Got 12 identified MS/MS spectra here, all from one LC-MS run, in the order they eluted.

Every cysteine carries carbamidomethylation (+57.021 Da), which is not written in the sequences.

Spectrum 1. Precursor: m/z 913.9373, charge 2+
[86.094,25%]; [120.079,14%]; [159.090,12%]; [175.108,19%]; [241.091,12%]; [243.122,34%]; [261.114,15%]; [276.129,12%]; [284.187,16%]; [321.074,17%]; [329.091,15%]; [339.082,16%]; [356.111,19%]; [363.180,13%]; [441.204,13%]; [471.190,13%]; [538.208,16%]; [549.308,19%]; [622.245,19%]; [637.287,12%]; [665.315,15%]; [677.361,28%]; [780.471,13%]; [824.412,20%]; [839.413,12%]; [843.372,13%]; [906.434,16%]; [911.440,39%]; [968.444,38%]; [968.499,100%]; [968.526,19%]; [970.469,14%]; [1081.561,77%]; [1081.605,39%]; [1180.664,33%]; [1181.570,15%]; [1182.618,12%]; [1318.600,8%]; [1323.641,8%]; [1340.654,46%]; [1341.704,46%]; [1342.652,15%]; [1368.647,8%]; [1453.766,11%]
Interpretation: DNGSICVIGSFQNIFR (prob. 85%)
Mods: only the fixed ones
Theoretical neutral mass: 1825.8781 Da
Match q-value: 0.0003
Annotated peaks:
| m/z | ion |
|---|---|
| 968.499 | y8 |
| 1081.561 | y9 |
| 1340.654 | y11 |
| 1180.664 | y10 |
| 677.361 | y5 |
| 86.094 | L/I immonium |
| 356.111 | b4-H2O |
| 549.308 | y4 |
| 120.079 | F immonium |
| 1453.766 | y12 |
| 1323.641 | y11-NH3 |

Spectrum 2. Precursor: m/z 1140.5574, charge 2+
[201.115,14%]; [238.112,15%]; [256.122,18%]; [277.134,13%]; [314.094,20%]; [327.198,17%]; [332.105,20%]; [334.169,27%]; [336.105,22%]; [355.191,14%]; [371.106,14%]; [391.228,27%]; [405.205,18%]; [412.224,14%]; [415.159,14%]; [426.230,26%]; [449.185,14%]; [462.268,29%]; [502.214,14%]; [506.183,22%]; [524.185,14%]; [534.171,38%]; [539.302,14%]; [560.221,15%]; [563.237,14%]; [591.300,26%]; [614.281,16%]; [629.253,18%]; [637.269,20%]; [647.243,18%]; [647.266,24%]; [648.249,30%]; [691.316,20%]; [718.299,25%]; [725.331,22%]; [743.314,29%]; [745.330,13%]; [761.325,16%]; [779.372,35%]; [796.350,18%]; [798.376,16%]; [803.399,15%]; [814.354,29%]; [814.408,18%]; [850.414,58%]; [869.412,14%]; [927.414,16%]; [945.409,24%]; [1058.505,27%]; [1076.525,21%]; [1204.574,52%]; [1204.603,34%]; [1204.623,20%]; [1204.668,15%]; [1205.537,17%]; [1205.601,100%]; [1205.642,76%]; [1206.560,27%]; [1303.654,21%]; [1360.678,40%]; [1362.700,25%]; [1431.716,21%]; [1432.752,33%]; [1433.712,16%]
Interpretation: LSEDGYLAAGVPGTVAGMEAMLK (prob. 90%)
Mods: none
Theoretical neutral mass: 2279.1178 Da
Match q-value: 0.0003
Annotated peaks:
| m/z | ion |
|---|---|
| 850.414 | y8 |
| 1360.678 | y14 |
| 779.372 | y7 |
| 1204.603 | y12 |
| 462.268 | y4 |
| 1058.505 | b11-H2O |
| 391.228 | y3 |
| 426.230 | int. PGTVA |
| 591.300 | y5 |
| 647.266 | b6-H2O |
| 1076.525 | b11 |
| 1303.654 | y13 |
| 1431.716 | y15 |
| 332.105 | int. SED |
| 314.094 | int. SED-H2O |
| 355.191 | int. VPGT |
| 502.214 | b5 |

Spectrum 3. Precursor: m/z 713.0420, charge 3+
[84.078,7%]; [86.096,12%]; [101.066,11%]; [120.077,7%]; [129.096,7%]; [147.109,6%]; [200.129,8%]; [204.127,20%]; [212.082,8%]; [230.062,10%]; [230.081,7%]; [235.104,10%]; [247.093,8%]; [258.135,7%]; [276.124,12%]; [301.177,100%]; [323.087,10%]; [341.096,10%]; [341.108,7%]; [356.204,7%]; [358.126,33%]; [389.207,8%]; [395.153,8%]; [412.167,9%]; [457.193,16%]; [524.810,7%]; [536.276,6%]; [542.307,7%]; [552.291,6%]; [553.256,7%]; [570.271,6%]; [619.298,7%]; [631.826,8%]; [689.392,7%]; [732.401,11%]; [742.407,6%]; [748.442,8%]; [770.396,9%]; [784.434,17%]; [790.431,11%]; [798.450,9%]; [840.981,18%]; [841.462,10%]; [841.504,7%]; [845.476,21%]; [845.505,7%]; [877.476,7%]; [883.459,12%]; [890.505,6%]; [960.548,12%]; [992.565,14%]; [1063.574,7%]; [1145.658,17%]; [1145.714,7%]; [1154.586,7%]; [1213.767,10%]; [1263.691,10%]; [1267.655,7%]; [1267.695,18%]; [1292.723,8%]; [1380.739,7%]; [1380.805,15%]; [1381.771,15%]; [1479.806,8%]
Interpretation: DNQVLFQFPHLGVDLIPGK (prob. 90%)
Mods: none
Theoretical neutral mass: 2136.1368 Da
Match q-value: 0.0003
Annotated peaks:
| m/z | ion |
|---|---|
| 840.981 | y15++ |
| 784.434 | y14++ |
| 1145.658 | y11 |
| 86.096 | L/I immonium |
| 1292.723 | y12 |
| 553.256 | b5-NH3 |
| 341.108 | b3-NH3 |
| 230.081 | b2 |
| 524.810 | y10++ |
| 890.505 | y16++ |

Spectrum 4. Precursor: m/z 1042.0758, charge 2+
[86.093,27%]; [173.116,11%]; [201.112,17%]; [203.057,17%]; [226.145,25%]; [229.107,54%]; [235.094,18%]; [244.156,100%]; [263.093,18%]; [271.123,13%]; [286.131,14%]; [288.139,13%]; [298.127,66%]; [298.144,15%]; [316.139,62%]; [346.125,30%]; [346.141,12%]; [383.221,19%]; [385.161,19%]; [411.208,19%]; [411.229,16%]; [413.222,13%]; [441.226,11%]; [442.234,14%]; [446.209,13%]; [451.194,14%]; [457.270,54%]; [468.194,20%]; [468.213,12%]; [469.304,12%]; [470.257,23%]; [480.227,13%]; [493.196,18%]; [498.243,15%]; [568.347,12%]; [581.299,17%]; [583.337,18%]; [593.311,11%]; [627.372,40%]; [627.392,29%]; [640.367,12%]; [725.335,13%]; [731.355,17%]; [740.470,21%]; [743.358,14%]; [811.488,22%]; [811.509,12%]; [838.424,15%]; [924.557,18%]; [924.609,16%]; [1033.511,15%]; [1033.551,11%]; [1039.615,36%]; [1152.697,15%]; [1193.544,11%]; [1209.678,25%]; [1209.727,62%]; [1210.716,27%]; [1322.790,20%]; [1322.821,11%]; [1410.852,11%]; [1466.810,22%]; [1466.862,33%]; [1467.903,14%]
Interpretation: IDSISTGSLGLDLALGIGGVPK (prob. 90%)
Mods: none
Theoretical neutral mass: 2082.1572 Da
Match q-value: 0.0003
Annotated peaks:
| m/z | ion |
|---|---|
| 1209.727 | y13 |
| 457.270 | y5 |
| 1039.615 | y11 |
| 1466.862 | y16 |
| 627.392 | y7 |
| 740.470 | y8 |
| 1322.790 | y14 |
| 411.229 | b4-H2O |
| 1152.697 | y12 |
| 298.144 | b3-H2O |
| 743.358 | b8-H2O |
| 568.347 | y12-NH3++ |
| 811.509 | y9 |

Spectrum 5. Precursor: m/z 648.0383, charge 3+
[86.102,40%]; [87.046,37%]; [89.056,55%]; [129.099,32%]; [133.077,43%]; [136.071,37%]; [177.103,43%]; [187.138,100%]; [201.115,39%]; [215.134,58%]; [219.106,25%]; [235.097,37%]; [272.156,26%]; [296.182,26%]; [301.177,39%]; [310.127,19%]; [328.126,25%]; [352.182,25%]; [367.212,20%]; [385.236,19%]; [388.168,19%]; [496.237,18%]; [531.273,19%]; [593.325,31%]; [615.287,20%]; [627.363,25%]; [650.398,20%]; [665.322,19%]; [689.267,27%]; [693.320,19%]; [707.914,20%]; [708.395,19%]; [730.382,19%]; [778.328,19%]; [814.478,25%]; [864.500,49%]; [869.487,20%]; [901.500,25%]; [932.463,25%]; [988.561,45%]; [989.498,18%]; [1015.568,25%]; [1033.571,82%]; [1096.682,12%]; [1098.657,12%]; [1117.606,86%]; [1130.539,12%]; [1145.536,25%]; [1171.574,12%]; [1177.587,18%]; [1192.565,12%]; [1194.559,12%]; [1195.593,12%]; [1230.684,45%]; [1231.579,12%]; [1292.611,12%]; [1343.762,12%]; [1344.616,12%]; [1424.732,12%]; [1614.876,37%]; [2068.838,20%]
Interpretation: TLISIALLESSLGLNNKR (prob. 90%)
Mods: none
Theoretical neutral mass: 1941.1259 Da
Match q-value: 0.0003
Annotated peaks:
| m/z | ion |
|---|---|
| 1117.606 | y10 |
| 864.500 | y16++ |
| 988.561 | y9 |
| 1230.684 | y11 |
| 627.363 | y5-NH3 |
| 814.478 | y7 |
| 707.914 | y13++ |
| 1343.762 | y12 |

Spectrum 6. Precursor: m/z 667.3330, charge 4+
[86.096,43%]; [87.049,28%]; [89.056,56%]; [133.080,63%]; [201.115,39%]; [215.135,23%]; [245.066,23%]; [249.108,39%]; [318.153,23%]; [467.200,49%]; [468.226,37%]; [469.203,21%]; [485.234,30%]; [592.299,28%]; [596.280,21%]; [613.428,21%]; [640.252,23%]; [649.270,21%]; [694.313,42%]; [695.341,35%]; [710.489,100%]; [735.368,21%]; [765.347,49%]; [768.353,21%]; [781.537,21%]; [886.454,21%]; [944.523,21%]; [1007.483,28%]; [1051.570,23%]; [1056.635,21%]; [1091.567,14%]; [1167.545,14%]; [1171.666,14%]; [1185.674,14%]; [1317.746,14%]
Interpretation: [Gln->pyro-Glu]-QHAFLNALECESLNSTSAPILLVR (prob. 90%)
Mods: cyclisation to pyroglutamate on the N-terminus
Theoretical neutral mass: 2665.3534 Da
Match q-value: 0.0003
Annotated peaks:
| m/z | ion |
|---|---|
| 710.489 | y6 |
| 467.200 | b4 |
| 86.096 | L/I immonium |
| 694.313 | b6 |
| 1007.483 | b9 |
| 1056.635 | y10 |
| 613.428 | y5 |
| 781.537 | y7 |
| 886.454 | y16-NH3++ |
| 1091.567 | y20-H2O++ |
| 1167.545 | b10 |

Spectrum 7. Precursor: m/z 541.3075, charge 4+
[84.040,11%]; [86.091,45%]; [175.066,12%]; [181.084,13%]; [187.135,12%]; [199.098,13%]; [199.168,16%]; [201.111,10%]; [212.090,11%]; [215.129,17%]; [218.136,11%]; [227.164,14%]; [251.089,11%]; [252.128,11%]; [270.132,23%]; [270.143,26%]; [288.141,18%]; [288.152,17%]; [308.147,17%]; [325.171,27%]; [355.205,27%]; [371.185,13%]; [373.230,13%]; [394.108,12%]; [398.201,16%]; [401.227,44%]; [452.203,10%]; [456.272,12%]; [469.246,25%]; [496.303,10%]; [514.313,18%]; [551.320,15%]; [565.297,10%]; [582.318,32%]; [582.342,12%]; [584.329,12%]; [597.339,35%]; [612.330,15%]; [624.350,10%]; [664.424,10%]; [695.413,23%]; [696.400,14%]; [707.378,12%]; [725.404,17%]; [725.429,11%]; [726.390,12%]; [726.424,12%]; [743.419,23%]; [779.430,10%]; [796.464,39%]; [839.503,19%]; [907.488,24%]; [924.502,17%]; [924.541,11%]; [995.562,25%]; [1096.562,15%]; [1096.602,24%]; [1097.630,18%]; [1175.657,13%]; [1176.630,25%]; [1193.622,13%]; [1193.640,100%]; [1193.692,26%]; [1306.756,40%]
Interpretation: SSLILQTLLPTAQTLLNHAK (prob. 99%)
Mods: none
Theoretical neutral mass: 2161.2471 Da
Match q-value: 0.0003
Annotated peaks:
| m/z | ion |
|---|---|
| 1193.640 | y11 |
| 1306.756 | y12 |
| 796.464 | y7 |
| 597.339 | y11++ |
| 355.205 | y3 |
| 270.143 | b3-H2O |
| 469.246 | y4 |
| 1176.630 | y11-NH3 |
| 995.562 | y9 |
| 907.488 | y8-NH3 |
| 1096.602 | y10 |
| 695.413 | y6 |
| 743.419 | b7 |
| 839.503 | b8-NH3 |
| 514.313 | b5 |
| 288.152 | b3 |
| 398.201 | int. PTAQ |
| 612.330 | int. PTAQTL |
| 1175.657 | y11-H2O |
| 582.342 | y5 |
| 726.390 | b7-NH3 |
| 725.429 | b7-H2O |
| 924.541 | y8 |
| 779.430 | y7-NH3 |
| 496.303 | b5-H2O |
| 565.297 | y5-NH3 |

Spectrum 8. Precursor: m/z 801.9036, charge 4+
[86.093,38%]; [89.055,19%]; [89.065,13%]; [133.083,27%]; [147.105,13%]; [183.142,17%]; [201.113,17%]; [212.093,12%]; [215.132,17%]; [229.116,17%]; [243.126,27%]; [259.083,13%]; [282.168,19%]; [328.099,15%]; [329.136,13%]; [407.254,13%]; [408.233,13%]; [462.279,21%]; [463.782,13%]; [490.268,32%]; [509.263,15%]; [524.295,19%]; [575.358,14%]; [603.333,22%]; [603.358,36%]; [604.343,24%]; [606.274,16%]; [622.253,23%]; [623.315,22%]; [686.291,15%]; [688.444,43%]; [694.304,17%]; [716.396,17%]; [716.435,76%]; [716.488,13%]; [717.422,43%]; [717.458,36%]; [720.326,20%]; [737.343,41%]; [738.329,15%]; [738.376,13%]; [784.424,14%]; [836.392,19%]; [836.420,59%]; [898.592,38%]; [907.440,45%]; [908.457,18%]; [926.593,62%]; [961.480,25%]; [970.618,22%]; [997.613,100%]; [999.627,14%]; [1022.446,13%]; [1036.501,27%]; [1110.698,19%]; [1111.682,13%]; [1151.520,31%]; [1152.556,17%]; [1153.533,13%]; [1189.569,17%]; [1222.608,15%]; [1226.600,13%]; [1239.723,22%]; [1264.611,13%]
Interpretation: RGYIILPIALEESEIENLDEAVNNTNFK (prob. 98%)
Mods: none
Theoretical neutral mass: 3203.6350 Da
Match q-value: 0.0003
Annotated peaks:
| m/z | ion |
|---|---|
| 997.613 | b9 |
| 716.435 | b6 |
| 926.593 | b8 |
| 836.420 | y7 |
| 907.440 | y8 |
| 688.444 | a6 |
| 737.343 | y6 |
| 86.093 | L/I immonium |
| 603.358 | b5 |
| 490.268 | b4 |
| 1151.520 | y10 |
| 1036.501 | y9 |
| 623.315 | y5 |
| 1239.723 | b11 |
| 462.279 | a4 |
| 720.326 | y6-NH3 |
| 1110.698 | b10 |
| 606.274 | y5-NH3 |
| 509.263 | y4 |
| 784.424 | b14-NH3++ |
| 407.254 | b7++ |
| 1264.611 | y11 |

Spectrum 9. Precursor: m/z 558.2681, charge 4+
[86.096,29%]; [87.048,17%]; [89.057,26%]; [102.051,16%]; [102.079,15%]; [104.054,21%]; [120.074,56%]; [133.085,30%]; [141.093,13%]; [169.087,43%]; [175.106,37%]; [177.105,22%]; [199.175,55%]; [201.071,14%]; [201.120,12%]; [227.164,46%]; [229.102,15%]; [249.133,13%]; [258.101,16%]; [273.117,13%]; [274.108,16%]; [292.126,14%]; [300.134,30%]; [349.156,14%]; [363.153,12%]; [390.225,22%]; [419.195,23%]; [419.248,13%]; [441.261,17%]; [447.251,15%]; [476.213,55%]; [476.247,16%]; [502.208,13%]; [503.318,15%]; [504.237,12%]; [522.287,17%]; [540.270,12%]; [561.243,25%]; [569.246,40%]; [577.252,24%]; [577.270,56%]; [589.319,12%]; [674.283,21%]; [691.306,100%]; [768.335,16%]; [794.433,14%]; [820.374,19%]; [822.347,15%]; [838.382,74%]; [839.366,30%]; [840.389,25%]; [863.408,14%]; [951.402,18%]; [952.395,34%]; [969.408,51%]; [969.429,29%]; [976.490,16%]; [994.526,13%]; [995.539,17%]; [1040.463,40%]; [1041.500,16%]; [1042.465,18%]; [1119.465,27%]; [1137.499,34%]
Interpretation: IIYLGSFAEVPAMFNTWDR (prob. 99%)
Mods: none
Theoretical neutral mass: 2229.0929 Da
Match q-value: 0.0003
Annotated peaks:
| m/z | ion |
|---|---|
| 691.306 | y5 |
| 838.382 | y6 |
| 577.270 | y4 |
| 476.213 | y7-H2O++ |
| 1040.463 | y8 |
| 952.395 | y7-NH3 |
| 1137.499 | y9 |
| 300.134 | int. PAM |
| 86.096 | L/I immonium |
| 969.429 | y7 |
| 561.243 | int. PAMFN |
| 104.054 | M immonium |
| 674.283 | y5-NH3 |
| 820.374 | y6-H2O |
| 951.402 | y7-H2O |
| 503.318 | b4 |
| 292.126 | int. GSF |
| 794.433 | b7 |
| 994.526 | b9 |
| 273.117 | y2-NH3 |

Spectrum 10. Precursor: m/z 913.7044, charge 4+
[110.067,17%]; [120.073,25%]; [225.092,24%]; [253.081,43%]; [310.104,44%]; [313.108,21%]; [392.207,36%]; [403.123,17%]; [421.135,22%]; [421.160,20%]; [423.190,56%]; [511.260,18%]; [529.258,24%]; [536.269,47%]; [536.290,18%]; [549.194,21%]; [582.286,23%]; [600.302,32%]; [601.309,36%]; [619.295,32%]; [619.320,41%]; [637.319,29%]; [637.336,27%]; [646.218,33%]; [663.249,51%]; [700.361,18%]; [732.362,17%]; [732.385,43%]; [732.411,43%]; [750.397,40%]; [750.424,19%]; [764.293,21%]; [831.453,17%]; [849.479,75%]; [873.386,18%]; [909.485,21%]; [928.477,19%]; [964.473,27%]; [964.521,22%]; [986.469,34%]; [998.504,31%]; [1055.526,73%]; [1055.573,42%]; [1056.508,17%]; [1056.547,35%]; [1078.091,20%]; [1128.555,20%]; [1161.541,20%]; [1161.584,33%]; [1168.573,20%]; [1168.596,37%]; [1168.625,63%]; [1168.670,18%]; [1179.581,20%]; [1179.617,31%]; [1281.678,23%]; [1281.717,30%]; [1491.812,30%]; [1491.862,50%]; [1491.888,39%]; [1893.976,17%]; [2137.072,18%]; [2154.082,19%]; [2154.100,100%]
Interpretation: DHGLLTIVDNTFATPYCQNPLLLGADIVAHSGTK (prob. 90%)
Mods: only the fixed ones
Theoretical neutral mass: 3650.8403 Da
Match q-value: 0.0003
Annotated peaks:
| m/z | ion |
|---|---|
| 2154.100 | y20 |
| 849.479 | b8 |
| 1168.625 | y12 |
| 1491.862 | y15 |
| 732.411 | b7-H2O |
| 619.320 | b6-H2O |
| 392.207 | y4 |
| 1161.584 | b11-H2O |
| 600.302 | y6 |
| 1179.617 | b11 |
| 1281.717 | y13 |
| 637.336 | b6 |
| 964.521 | b9 |
| 909.485 | y9-H2O |
| 750.424 | b7 |
| 511.260 | y5-H2O |
| 2137.072 | y20-NH3 |
| 536.290 | b5 |
| 1893.976 | y18 |

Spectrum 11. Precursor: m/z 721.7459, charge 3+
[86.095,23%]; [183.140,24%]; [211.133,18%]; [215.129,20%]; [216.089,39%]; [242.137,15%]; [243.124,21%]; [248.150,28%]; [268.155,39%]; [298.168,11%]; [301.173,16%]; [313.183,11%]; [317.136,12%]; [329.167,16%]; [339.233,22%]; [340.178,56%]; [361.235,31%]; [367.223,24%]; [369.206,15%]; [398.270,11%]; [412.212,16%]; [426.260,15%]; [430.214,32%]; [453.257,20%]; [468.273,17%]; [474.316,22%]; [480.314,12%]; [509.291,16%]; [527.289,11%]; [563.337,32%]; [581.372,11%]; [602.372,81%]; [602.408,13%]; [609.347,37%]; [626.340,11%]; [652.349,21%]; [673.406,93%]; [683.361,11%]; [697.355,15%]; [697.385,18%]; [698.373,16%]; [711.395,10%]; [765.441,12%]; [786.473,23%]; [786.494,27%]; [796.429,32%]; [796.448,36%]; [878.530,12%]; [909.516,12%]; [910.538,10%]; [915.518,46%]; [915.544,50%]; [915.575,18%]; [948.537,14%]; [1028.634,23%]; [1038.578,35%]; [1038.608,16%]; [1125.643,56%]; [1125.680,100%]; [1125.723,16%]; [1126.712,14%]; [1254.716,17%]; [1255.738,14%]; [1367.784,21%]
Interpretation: SGAITPVAVLEPIEIAGAIITK (prob. 90%)
Mods: none
Theoretical neutral mass: 2162.2562 Da
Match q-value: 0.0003
Annotated peaks:
| m/z | ion |
|---|---|
| 1125.680 | y11 |
| 673.406 | y7 |
| 602.372 | y6 |
| 915.544 | y9 |
| 796.448 | b9 |
| 1038.578 | b11 |
| 563.337 | y11++ |
| 361.235 | y3 |
| 786.494 | y8 |
| 1028.634 | y10 |
| 86.095 | L/I immonium |
| 474.316 | y4 |
| 1367.784 | y13 |
| 697.385 | b8 |
| 1254.716 | y12 |
| 1038.608 | y21++ |
| 412.212 | b5-H2O |
| 480.314 | int. PVAVL |
| 909.516 | b10 |
| 527.289 | b6 |
| 626.340 | b7 |
| 313.183 | int. IAGA |

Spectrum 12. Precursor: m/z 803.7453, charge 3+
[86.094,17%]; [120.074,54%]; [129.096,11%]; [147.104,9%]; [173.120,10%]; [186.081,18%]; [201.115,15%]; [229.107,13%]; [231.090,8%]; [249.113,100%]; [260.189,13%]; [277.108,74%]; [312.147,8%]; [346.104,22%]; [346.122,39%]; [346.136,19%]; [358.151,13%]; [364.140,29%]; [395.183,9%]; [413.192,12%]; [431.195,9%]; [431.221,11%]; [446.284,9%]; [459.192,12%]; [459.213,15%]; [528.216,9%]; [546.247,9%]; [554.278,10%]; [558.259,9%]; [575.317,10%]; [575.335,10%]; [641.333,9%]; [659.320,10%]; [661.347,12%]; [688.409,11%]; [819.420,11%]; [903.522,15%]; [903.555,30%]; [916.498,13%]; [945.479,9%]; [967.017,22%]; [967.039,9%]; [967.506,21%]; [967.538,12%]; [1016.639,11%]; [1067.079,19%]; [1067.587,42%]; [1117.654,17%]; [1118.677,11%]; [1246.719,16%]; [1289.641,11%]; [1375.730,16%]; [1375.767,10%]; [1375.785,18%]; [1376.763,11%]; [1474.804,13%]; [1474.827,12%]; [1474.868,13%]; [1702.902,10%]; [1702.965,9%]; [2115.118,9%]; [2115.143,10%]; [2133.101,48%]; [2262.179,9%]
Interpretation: FESLTEDLVEETISKIESVIK (prob. 99%)
Mods: none
Theoretical neutral mass: 2408.2574 Da
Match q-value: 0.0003
Annotated peaks:
| m/z | ion |
|---|---|
| 1067.587 | y19++ iso1 |
| 903.555 | y8 |
| 967.017 | y17++ |
| 1067.079 | y19++ |
| 346.136 | b3-H2O |
| 86.094 | L/I immonium |
| 1246.719 | y11 |
| 916.498 | y16++ |
| 1474.827 | y13 |
| 1016.639 | y9 |
| 1376.763 | y12 iso1 |
| 1375.767 | y12 |
| 2115.143 | y19-H2O |
| 575.335 | y5 |
| 2262.179 | y20 |
| 1702.965 | y15 |

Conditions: Sample details: organism: Helicobacter pylori. The digestion used trypsin.